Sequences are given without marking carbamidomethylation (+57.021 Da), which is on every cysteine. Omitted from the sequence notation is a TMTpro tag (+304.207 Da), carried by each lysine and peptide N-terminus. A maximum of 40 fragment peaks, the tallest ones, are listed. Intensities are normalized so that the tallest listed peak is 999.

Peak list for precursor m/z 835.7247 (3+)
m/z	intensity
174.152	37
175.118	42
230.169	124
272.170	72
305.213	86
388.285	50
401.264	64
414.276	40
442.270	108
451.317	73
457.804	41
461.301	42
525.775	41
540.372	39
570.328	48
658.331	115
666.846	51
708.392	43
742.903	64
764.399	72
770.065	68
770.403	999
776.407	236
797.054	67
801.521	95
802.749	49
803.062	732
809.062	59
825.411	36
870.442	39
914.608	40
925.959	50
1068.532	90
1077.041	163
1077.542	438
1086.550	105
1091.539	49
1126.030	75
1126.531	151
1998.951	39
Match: HQAS(+79.97)DS(+79.97)ENEELPKPR
How sure: 0.99
Modifications: phosphorylation on S4 and phosphorylation on S6
Theoretical neutral mass: 2504.1595 Da
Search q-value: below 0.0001
Precursor neutral mass: 2504.152 Da
Order not shown by the fragments: A3-S6, E7-E10, P12-K13
Peaks accounted for: 175.118 = y1; 272.170 = y2; 305.213 = tag ion; 401.264 = y4^2; 414.276 = a1; 442.270 = b1; 457.804 = y5^2; 570.328 = b2; 708.392 = y9^2; 742.903 = y10-H3PO4^2; 801.521 = y4; 803.062 = precursor-H3PO4^3; 825.411 = b5-H3PO4; 914.608 = y5

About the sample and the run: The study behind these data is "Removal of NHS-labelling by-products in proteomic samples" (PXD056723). Species listed for the study: Homo sapiens and Bos taurus. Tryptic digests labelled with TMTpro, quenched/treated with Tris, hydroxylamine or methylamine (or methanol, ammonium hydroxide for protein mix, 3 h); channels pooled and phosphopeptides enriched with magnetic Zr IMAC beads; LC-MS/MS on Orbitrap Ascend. The sample: strain: Expi293; material: cell line tryptic peptides; treatment: pooled quench conditions; extract: phosphopeptide enriched (Zr IMAC); pooled channels: Tris, hydroxylamine, methylamine quench. Cleavage enzyme: trypsin. Setup: Orbitrap Ascend, HCD.